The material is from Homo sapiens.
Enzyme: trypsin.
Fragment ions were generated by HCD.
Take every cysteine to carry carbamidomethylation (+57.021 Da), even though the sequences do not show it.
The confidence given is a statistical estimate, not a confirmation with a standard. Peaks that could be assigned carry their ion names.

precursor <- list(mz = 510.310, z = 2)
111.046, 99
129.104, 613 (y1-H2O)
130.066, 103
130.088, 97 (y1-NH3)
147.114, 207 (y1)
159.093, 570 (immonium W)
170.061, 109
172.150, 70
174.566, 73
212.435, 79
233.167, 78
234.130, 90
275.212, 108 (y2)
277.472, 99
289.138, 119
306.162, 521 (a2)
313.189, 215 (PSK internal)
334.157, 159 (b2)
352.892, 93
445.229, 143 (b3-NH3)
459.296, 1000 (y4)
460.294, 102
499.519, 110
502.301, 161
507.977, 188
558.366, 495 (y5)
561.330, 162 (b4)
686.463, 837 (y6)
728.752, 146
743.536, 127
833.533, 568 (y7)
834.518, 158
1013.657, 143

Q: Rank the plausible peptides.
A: WFKVPSKK 0.99

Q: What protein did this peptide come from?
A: PHD finger protein 20-like protein 1 (PHF20L1, A8MW92), residues 208 to 215.